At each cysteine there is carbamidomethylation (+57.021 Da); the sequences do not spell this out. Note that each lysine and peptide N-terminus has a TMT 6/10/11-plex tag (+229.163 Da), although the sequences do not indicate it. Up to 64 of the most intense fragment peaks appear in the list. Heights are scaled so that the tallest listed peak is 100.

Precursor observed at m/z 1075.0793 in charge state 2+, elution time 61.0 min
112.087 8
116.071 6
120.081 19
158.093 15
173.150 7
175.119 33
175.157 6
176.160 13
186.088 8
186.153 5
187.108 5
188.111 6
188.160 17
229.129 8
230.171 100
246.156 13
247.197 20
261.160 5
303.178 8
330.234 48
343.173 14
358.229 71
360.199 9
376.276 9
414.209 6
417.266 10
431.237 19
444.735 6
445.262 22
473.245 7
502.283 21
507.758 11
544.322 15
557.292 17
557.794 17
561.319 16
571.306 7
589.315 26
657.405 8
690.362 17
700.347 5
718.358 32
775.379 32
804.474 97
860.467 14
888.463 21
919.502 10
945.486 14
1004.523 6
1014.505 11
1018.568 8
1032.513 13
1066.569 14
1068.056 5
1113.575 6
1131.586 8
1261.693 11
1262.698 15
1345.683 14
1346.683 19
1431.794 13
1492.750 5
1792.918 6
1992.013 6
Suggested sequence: QSGSEGLGSVVDFLLANAR, 0.99
PTMs: only the fixed ones | Elemental formula: C90[13C]4H154N25[15N]O31 | Calculated mass: 2148.1378 Da | Error: +2.9 ppm | Explained intensity: 84% | Bonds covered: 18 of 18 | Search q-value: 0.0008 | Protein match: Mitochondrial dynamics protein MID49 (Mief2, Q5NCS9) | Species: Mus musculus | Neutral mass: 2148.144 Da | Residues whose order the peaks leave open: none
Peak annotations:
m/z 175.119: y1
m/z 246.156: y2
m/z 360.199: y3
m/z 431.237: y4
m/z 544.322: y5
m/z 657.405: y6
m/z 804.474: y7
m/z 919.502: y8
m/z 1018.568: y9
m/z 1261.693: y12
m/z 1431.794: y14
m/z 358.229: b1
m/z 445.262: b2
m/z 502.283: b3
m/z 589.315: b4
m/z 718.358: b5
m/z 775.379: b6
m/z 888.463: b7
m/z 945.486: b8
m/z 1032.513: b9
m/z 1131.586: b10
m/z 1345.683: b12
m/z 1492.750: b13
m/z 158.093: y1-NH3
m/z 229.129: y2-NH3
m/z 343.173: y3-NH3
m/z 414.209: y4-NH3
m/z 571.306: b4-H2O
m/z 700.347: b5-H2O
m/z 1014.505: b9-H2O
m/z 1113.575: b10-H2O
m/z 330.234: a1
m/z 417.266: a2
m/z 561.319: a4
m/z 690.362: a5
m/z 860.467: a7
m/z 1004.523: a9
m/z 1066.569: precursor-NH3++
m/z 186.088: internal-AN
m/z 187.108: internal-SV
m/z 261.160: internal-FL
m/z 112.087: R-NH3 immonium
m/z 120.081: F immonium
m/z 230.171: whole tag
m/z 1262.698: y12 iso1
m/z 1346.683: b12 iso1

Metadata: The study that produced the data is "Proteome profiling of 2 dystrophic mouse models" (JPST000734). This one is from Mus musculus. Proteins were proteolysed with trypsin. Acquisition details: instrument Q Exactive, fragmentation HCD.